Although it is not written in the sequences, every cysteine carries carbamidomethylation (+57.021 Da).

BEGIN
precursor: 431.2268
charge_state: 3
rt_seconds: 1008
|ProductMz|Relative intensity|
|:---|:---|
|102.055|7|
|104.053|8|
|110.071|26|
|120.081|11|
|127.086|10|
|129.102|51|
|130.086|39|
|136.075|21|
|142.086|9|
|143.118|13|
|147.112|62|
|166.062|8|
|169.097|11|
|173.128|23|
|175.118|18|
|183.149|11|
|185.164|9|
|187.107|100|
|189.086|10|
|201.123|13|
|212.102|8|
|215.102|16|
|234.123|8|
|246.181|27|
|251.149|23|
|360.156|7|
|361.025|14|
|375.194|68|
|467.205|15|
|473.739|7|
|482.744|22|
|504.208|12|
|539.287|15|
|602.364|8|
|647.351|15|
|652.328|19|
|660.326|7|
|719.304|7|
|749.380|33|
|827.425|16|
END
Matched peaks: y1 (147.112) | y2 (246.181) | y7 (827.425) | y8²⁺ (482.744) | y9²⁺ (539.287) | b2 (215.102) | b8²⁺ (467.205) | y1-H2O (129.102) | y1-NH3 (130.086) | y8-H2O²⁺ (473.739) | a2 (187.107) | internal LH (251.149) | imm(E) (102.055) | imm(H) (110.071)
Possible identities:
- DVLHSHEDIVK - 0.99
Mods: none
Chemical formula: C56H90N16O19
Calculated mass: 1290.6568 Da
Precursor mass error: +1.4 ppm
Share of listed intensity explained: 53%
Cleavages seen: 6 of 10
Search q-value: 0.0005

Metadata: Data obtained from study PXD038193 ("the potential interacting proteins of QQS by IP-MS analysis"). Source organism: Arabidopsis thaliana. Recorded for this sample: material: anthers; time: flower stage 12-15; genotype: QQS overexpression (35S:QQS-Flag); extract: anti-FLAG immunoprecipitation. Proteolysis was carried out with trypsin. How were the spectra acquired? On LTQ, using HCD.